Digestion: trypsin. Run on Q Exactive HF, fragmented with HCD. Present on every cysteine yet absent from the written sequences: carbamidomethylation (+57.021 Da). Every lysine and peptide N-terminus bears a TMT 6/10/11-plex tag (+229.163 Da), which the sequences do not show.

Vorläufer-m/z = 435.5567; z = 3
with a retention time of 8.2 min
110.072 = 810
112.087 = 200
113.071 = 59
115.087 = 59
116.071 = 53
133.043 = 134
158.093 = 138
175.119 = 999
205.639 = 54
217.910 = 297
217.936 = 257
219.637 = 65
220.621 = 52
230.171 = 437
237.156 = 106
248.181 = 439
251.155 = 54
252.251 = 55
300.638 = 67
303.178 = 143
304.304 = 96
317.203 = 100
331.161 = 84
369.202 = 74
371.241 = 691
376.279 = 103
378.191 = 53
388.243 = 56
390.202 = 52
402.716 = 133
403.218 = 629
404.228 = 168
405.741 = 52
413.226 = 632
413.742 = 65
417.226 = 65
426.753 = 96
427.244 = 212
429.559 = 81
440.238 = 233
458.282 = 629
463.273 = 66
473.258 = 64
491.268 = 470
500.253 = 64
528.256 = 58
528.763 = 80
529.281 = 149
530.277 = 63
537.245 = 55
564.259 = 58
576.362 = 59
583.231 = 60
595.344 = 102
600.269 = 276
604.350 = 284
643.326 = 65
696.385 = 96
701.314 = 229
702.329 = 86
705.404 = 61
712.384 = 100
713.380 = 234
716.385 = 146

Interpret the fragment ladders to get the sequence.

The precursor sits at m/z 435.5567 with charge 3+, so the neutral mass is 1303.648 Da.

y series, C-terminal end first, starting from the mass of water plus a proton (19.018):
y1 175.119: +156.101 = R
y2 303.178: +128.059 = Q
y3 440.238: +137.060 = H
y4 600.269: +160.031 = C(+57.02)
y5 701.314: +101.045 = T
Subtracting the last y ion from MH+: 603.34 = a stretch that the mass alone does not identify

b series | from N-terminus | start H+ (1.007):
b1 317.203: +316.196 = S with the terminal +229.16
b3 491.268: +174.065 = a mass that would fit S + S
b4 604.350: +113.082 = L/I
b5 705.404: +101.054 = T

These singly charged ions give only part of the sequence: S(174.065 Da)LTCHQR. Read L as L or I.

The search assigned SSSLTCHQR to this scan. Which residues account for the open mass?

174.065 Da is SS, whose residues add up to 174.064.
Peptide mass: 1303.651 Da (calculated).

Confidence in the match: firm, 99%
Fragment ions: 175.119 = y1, 303.178 = y2, 440.238 = y3, 220.621 = y3^2+, 600.269 = y4, 300.638 = y4^2+, 701.314 = y5, 317.203 = b1, 491.268 = b3, 604.350 = b4, 705.404 = b5, 158.093 = y1-NH3, 473.258 = b3-H2O, 463.273 = a3, 429.559 = precursor-H2O^3+, 110.072 = immonium H, 112.087 = immonium R-NH3, 133.043 = immonium C(cam), 230.171 = tag ion